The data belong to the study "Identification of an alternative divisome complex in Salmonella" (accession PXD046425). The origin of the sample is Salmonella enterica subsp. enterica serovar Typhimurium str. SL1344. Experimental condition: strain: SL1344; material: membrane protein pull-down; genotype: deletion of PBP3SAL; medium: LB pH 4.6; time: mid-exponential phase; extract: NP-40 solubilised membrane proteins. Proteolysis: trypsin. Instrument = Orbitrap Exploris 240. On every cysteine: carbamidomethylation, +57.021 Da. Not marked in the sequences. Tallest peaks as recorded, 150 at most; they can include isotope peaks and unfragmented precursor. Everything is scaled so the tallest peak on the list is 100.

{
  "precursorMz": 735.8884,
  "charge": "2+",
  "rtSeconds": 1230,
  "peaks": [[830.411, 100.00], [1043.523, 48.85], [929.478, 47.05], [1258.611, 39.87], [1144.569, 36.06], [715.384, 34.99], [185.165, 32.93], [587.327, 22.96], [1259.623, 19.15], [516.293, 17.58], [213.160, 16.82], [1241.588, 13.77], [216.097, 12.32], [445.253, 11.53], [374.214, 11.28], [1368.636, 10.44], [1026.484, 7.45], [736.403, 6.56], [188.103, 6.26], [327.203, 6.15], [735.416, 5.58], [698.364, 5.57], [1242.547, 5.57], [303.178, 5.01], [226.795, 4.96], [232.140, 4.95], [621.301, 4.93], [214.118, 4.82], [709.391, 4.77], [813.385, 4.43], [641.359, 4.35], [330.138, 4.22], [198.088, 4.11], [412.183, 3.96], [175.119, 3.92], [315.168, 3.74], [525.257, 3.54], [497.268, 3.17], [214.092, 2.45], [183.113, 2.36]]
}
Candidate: LVNTNVDQAAAAAGR 99%
Mods: none
Monoisotopic mass: 1469.7587 Da
Mass error: +2.4 ppm
Share of listed intensity explained: 90%
Bonds covered: 13 of 14
Measured neutral mass: 1469.762 Da
Order not fixed by the main ion series: L1-V2
Labelled peaks:
y9 830.411
y11 1043.523
y10 929.478
y13 1258.611
y12 1144.569
y8 715.384
a2 185.165
y7 587.327
y13 iso1 1259.623
y6 516.293
b2 213.160
y13-NH3 1241.588
int(NT) 216.097
y5 445.253
y4 374.214
int(NT-CO) 188.103
b3 327.203
y8-NH3 698.364
y3 303.178
y2 232.140
y13-NH3(2+) 621.301
int(VN) 214.118
y9-NH3 813.385
b6 641.359
int(NTN) 330.138
int(NT-H2O) 198.088
y1 175.119
int(VNT) 315.168